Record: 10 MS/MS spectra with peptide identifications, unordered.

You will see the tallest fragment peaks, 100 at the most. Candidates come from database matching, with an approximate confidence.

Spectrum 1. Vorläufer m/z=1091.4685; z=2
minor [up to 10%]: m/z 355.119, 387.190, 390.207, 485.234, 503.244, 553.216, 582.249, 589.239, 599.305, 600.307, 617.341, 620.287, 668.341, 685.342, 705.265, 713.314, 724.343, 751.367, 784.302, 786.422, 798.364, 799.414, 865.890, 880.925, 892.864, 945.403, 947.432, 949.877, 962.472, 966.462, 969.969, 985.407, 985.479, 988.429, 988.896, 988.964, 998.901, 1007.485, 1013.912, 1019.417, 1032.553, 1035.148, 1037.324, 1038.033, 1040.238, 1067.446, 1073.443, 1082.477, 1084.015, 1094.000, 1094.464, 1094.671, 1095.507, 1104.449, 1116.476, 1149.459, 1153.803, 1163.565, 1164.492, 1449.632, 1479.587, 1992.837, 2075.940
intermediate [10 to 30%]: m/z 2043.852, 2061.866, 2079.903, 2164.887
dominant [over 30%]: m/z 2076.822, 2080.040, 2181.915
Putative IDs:
  TSSLNLSEDSEGGGDNNDSQR: 0.90
Monoisotopic mass: 2180.9054 Da | Precursor error: +7.8 ppm | Protein's organism: Mus musculus | Measured neutral mass: 2180.922 Da | Stretches of unproven order: T1-N5, L6-S7, E8-D9, S10-E11, G12-D18, S19-R21
What each peak is: {"y3": 390.207, "b5-H2O": 485.234, "b5": 503.244, "b6-NH3": 599.305, "b7-H2O": 685.342, "y18-NH3²⁺": 945.403, "b9": 947.432, "y19-H2O²⁺": 988.429, "y19-NH3²⁺": 988.896, "y10": 1019.417, "y14": 1479.587, "prec": 2181.915}

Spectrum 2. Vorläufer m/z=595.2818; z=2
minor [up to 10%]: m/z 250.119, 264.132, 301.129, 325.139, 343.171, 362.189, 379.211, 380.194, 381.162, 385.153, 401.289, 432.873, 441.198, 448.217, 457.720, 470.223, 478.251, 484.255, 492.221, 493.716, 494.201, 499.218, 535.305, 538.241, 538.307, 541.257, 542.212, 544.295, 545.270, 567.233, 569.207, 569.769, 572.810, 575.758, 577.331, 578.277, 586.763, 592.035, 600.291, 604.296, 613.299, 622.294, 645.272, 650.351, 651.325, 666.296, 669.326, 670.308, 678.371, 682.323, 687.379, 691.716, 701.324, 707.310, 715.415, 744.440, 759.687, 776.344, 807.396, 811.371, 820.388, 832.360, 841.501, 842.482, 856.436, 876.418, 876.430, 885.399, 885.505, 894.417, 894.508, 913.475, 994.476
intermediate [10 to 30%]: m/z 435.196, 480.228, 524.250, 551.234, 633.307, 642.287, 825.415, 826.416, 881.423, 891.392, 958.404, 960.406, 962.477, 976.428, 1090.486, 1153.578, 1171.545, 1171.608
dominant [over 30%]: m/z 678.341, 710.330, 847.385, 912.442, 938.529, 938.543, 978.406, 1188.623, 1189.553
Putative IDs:
  VNEHWYEGR: 0.90
Monoisotopic mass: 1188.5312 Da | Precursor error: +15.0 ppm | Protein's organism: Mus musculus | Measured neutral mass: 1188.549 Da | Stretches of unproven order: Y6-E7, G8-R9
What each peak is: {"b5-NH3²⁺": 325.139, "y3-H2O": 343.171, "b4": 480.228, "b8-H2O²⁺": 499.218, "y4": 524.250, "prec-NH3²⁺": 586.763, "b5": 666.296, "y5": 710.330, "y6": 847.385, "b7": 958.404, "y7": 976.428, "y8": 1090.486}

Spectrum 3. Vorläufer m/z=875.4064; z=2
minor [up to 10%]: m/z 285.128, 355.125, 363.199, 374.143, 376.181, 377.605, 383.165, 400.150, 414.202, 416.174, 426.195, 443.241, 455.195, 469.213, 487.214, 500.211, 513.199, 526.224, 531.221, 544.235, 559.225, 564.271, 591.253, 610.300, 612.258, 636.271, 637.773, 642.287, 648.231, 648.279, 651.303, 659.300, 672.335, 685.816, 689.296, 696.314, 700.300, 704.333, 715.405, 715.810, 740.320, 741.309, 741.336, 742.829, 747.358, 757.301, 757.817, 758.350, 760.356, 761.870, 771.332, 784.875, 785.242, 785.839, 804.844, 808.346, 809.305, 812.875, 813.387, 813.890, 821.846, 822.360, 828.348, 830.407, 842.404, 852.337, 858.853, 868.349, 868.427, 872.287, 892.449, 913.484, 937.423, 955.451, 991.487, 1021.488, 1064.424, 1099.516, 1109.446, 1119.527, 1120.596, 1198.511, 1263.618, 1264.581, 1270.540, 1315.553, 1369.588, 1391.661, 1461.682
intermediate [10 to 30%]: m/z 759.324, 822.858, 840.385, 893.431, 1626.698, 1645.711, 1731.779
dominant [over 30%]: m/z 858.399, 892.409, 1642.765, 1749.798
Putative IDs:
  TEGAQGSQVPGSSSNSTR: 0.99
Monoisotopic mass: 1748.7925 Da | Precursor error: +3.3 ppm | Protein's organism: Mus musculus | Measured neutral mass: 1748.798 Da | Stretches of unproven order: T1-E2, G3-A4, G11-S12, S14-N15, S16-R18
What each peak is: {"y3": 363.199, "internal PGSSS": 416.174, "b5-H2O": 469.213, "b5": 487.214, "b6-H2O": 526.224, "b6": 544.235, "y5": 564.271, "y6": 651.303, "b8-H2O": 741.309, "b8": 759.324, "y16²⁺": 760.356, "b9-H2O": 840.385, "b9": 858.399, "y9": 892.409, "b10-H2O": 937.423, "b10": 955.451, "y10": 991.487, "b12": 1099.516, "y11": 1119.527, "y13": 1263.618, "b15-H2O": 1369.588, "y14": 1391.661, "prec": 1749.798}

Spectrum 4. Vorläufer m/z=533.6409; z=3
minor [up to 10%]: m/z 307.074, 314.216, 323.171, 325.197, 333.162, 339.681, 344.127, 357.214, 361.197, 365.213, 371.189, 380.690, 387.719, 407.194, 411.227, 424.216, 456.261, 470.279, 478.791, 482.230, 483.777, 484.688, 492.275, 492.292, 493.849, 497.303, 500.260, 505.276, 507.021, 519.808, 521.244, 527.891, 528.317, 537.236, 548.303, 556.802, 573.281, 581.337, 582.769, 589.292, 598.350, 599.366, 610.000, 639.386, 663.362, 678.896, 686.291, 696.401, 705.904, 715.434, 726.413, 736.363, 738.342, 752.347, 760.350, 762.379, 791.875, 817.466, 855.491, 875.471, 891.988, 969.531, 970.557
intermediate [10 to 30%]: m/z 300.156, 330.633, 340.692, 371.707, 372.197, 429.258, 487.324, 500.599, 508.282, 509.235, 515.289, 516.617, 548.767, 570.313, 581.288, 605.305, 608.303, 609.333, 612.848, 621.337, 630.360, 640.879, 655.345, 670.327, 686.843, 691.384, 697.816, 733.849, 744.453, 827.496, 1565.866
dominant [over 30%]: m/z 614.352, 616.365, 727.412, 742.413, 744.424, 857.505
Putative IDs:
  LSQVDAKLQEVIAGK: 0.90
Monoisotopic mass: 1597.9039 Da | Precursor error: -1.9 ppm | Protein's organism: Mus musculus | Measured neutral mass: 1597.901 Da | Stretches of unproven order: L1-K7, V11-K15
What each peak is: {"internal LQE": 371.189, "b7²⁺": 371.707, "b4-NH3": 411.227, "y8²⁺": 429.258, "y5": 487.324, "b9²⁺": 492.275, "b10²⁺": 556.802, "y6-H2O": 598.350, "y6": 616.365, "y13-NH3²⁺": 691.384, "y7-H2O": 726.413, "b7": 742.413, "y7": 744.424, "a8": 827.496, "b8": 855.491, "y8": 857.505}

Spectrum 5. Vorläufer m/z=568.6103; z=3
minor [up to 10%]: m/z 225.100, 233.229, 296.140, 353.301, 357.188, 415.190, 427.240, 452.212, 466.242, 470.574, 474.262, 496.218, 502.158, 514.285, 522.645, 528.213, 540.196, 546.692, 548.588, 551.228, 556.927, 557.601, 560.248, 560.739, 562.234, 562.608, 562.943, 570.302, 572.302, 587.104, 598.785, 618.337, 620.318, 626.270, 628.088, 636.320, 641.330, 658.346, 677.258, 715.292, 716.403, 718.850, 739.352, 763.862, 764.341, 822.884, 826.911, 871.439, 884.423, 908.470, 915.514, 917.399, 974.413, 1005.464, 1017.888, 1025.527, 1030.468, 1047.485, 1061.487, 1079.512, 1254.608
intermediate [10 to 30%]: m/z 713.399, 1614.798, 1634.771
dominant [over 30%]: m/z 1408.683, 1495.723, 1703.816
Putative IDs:
  AHSHEDASRPAATPTR: 0.90
Monoisotopic mass: 1702.8135 Da | Precursor error: -2.6 ppm | Protein's organism: Mus musculus | Measured neutral mass: 1702.809 Da | Stretches of unproven order: A1-H2, A7-R9, P10-A12, T13-R16
What each peak is: {"b3": 296.140, "b4-H2O": 415.190, "y4": 474.262, "b9²⁺": 496.218, "y10²⁺": 514.285, "b5": 562.234, "prec-H2O³⁺": 562.608, "prec-NH3³⁺": 562.943, "y12²⁺": 636.320, "b6": 677.258, "y7": 713.399, "y14-H2O²⁺": 739.352, "b9-NH3": 974.413, "y12-NH3": 1254.608, "y13": 1408.683, "y14": 1495.723, "prec": 1703.816}

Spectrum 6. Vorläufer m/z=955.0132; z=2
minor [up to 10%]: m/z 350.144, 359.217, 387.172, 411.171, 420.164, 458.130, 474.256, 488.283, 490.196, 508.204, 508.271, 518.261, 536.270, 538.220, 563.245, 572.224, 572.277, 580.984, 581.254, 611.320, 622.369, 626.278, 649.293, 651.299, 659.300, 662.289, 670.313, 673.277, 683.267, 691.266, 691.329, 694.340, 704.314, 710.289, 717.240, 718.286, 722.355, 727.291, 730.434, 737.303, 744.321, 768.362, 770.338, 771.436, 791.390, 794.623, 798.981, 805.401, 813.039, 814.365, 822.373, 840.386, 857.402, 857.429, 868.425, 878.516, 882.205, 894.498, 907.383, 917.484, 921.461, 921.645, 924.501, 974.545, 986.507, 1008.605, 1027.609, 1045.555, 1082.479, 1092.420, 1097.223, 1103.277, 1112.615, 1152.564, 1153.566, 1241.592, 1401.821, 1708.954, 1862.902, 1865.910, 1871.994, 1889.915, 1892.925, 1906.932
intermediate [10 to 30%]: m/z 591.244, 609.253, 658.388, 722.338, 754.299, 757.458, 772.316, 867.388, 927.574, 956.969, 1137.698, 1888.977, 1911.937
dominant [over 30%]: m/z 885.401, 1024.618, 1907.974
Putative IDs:
  AYDGTTYLPGIVGLNNIK: 0.90
Monoisotopic mass: 1907.9993 Da | Precursor error: +6.6 ppm | Protein's organism: Mus musculus | Measured neutral mass: 1908.012 Da | Stretches of unproven order: A1-T5, G10-I11, G13-L14, N15-K18
What each peak is: {"y4": 488.283, "b5-H2O": 490.196, "b5": 508.204, "a6": 581.254, "b6-H2O": 591.244, "b6": 609.253, "y6": 658.388, "a7": 744.321, "b7-H2O": 754.299, "y7": 757.458, "y15-H2O²⁺": 771.436, "b7": 772.316, "a8": 857.402, "b8-H2O": 867.388, "b8": 885.401, "y9": 927.574, "y10": 1024.618, "y11": 1137.698, "b11": 1152.564, "b11 M+1": 1153.566, "y13": 1401.821}

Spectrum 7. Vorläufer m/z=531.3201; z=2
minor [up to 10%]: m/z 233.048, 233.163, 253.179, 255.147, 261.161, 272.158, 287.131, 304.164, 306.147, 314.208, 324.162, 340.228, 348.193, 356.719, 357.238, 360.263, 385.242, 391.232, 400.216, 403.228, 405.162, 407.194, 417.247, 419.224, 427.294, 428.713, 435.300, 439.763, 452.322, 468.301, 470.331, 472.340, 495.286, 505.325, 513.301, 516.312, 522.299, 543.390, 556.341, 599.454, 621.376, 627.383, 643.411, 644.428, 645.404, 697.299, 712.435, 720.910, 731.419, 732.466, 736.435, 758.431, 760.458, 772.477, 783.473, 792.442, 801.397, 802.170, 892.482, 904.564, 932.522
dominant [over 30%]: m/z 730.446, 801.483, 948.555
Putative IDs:
  IFASLLLER: 0.99
Monoisotopic mass: 1060.6281 Da | Precursor error: -2.3 ppm | Protein's organism: Mus musculus | Measured neutral mass: 1060.626 Da | Stretches of unproven order: E8-R9
What each peak is: {"a2": 233.163, "b2": 261.161, "y2-NH3": 287.131, "y2": 304.164, "internal FAS": 306.147, "internal SLL": 314.208, "y6-H2O²⁺": 356.719, "a4": 391.232, "y3-NH3": 400.216, "y3": 417.247, "b4": 419.224, "internal SLLL": 427.294, "y4-NH3": 513.301, "b6-H2O": 627.383, "y5": 643.411, "b6": 645.404, "y6-H2O": 712.435, "y6": 730.446, "y7-H2O": 783.473, "y7": 801.483, "y8": 948.555}

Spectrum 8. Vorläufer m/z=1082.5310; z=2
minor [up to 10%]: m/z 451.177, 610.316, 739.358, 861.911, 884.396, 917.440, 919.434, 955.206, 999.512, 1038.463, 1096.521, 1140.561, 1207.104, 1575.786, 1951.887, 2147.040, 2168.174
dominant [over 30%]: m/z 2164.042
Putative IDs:
  VIDNPAEAQSAALEEGHAWR: 0.90
Monoisotopic mass: 2163.0345 Da | Precursor error: +6.0 ppm | Protein's organism: Mus musculus | Measured neutral mass: 2163.047 Da | Stretches of unproven order: V1-I2, D3-N4, P5-A6, A8-A11, A12-L13, E14-R20
What each peak is: {"b6": 610.316, "b7": 739.358, "y16²⁺": 861.911, "y7": 884.396, "b11": 1096.521, "y18": 1951.887, "prec": 2164.042}

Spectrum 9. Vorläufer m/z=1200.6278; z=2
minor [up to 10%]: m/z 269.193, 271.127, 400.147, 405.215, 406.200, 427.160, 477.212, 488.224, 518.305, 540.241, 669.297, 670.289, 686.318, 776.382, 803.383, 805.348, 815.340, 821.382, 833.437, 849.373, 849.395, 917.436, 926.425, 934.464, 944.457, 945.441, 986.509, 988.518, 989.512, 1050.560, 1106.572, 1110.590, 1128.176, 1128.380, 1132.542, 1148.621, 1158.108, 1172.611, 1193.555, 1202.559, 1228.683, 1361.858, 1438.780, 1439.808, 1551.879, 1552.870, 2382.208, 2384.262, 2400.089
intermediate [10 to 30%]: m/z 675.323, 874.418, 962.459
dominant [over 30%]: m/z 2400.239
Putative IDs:
  NADGSIQYLPIQLLAQPTAAC[Carbamidomethyl]R: 0.90
Monoisotopic mass: 2399.2267 Da | Precursor error: +6.0 ppm | Protein's organism: Mus musculus | Measured neutral mass: 2399.241 Da | Stretches of unproven order: N1-D3, G4-Q7, P10-I11, Q12-L14, P17-R22
What each peak is: {"internal IQY": 405.215, "b5-H2O": 427.160, "b6-H2O": 540.241, "y6": 675.323, "b7": 686.318, "y7": 803.383, "a8": 821.382, "b8": 849.373, "y8": 874.418, "a9": 934.464, "b9-H2O": 944.457, "b9-NH3": 945.441, "b9": 962.459, "y19²⁺": 1050.560, "b11": 1172.611, "y13": 1438.780, "y14": 1551.879, "y14 M+1": 1552.870, "prec": 2400.239}

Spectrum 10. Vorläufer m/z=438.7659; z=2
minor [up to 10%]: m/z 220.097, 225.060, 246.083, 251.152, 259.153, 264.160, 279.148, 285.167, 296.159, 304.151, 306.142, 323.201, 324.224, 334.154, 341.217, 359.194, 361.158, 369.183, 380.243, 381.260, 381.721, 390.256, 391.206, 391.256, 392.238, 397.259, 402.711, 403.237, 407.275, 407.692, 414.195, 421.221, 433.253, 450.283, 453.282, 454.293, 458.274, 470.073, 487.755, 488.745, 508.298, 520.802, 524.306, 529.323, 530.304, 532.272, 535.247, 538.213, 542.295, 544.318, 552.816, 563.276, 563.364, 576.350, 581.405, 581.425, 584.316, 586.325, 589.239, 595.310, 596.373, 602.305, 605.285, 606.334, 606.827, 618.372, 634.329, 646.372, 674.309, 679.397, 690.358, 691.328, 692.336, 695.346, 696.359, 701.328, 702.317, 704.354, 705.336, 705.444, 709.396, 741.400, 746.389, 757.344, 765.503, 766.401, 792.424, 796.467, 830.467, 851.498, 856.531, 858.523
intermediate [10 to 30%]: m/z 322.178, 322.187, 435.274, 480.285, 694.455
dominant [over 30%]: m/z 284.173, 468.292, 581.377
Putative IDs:
  [Gln->pyro-Glu]-QAILLHAK: 0.85
  none of these: 0.15
Monoisotopic mass: 875.5229 Da | Precursor error: -6.4 ppm | Protein's organism: Mus musculus | Measured neutral mass: 875.517 Da | Stretches of unproven order: L5-K8
What each peak is: {"b3": 296.159, "internal LHA": 322.187, "internal LLHA": 435.274, "y4-H2O": 450.283, "y4": 468.292, "y5": 581.377, "y6": 694.455, "y7": 765.503}

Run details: The sample comes from Mus musculus. Sample details: material: bone marrow myeloma cells; treatment: immunoprecipitation with anti-YBX1 antibody; extract: YBX1 immunoprecipitate, in-gel trypsin digest. Digest: trypsin. The instrument in this experiment was Q Exactive HF; ions were fragmented by CID.